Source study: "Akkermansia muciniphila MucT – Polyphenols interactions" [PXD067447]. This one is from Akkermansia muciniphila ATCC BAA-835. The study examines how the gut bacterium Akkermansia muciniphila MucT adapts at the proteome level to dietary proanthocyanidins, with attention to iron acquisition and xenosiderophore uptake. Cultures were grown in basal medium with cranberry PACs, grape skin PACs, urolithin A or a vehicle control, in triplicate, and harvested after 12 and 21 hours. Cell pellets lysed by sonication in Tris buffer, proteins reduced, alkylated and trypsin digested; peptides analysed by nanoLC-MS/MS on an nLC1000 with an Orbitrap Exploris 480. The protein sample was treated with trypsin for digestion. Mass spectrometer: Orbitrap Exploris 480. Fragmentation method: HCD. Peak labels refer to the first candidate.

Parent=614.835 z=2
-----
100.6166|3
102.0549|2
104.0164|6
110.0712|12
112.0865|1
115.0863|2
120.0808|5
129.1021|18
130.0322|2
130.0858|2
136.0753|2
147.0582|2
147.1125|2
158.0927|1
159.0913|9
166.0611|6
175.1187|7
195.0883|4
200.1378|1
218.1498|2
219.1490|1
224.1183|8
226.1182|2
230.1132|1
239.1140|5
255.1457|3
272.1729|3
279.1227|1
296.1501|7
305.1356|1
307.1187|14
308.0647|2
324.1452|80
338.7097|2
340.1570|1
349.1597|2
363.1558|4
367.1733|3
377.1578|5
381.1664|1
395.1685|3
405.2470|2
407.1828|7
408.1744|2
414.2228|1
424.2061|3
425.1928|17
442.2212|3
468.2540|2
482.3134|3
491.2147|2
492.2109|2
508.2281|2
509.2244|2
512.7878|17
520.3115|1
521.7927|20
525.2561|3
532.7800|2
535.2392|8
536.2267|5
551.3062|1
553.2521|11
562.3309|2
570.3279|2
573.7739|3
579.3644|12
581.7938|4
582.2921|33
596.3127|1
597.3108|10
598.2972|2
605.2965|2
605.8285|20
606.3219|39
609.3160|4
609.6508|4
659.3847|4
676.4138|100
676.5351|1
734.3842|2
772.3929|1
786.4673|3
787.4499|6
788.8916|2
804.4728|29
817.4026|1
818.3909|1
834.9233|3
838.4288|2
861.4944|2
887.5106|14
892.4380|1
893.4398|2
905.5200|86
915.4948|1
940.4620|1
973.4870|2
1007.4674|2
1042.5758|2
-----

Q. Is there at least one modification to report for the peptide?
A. No modification to report.

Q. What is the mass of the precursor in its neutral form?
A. Neutral mass = 2 × (m/z − 1.00728) = 1227.655 Da.

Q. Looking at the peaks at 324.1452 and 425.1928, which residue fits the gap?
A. Delta = 101.0476; match: threonine (T) (residue mass 101.0477).

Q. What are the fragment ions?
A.
110.0712,imm. H
112.0865,imm. R-NH3
158.0927,y1-NH3
159.0913,imm. W
175.1187,y1
226.1182,internal-QP
230.1132,internal-TQ
239.1140,internal-HT
255.1457,y2-NH3
272.1729,y2
296.1501,a2
324.1452,b2
338.7097,y6++
349.1597,internal-HTQ-H2O
367.1733,internal-HTQ
405.2470,internal-PPPL
407.1828,b3-H2O
425.1928,b3
482.3134,y4
512.7878,y9-H2O++
521.7927,y9++
525.2561,a4
535.2392,b4-H2O
536.2267,b4-NH3
553.2521,b4
562.3309,y5-NH3
579.3644,y5
605.8285,precursor-H2O++
606.3219,precursor-NH3++
659.3847,y6-NH3
676.4138,y6
787.4499,y7-NH3
804.4728,y7
887.5106,y8-H2O
905.5200,y8
940.4620,b8-NH3
1042.5758,y9

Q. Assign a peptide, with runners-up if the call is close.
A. WHTQPPPLPR
Confidence: very high, 99%

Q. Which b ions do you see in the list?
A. b2, b3 and b4.

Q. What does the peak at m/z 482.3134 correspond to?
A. The signal at m/z 482.3134 corresponds to y4, namely the last 4 residues (PLPR), charge 1+.

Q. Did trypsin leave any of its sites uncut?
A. No.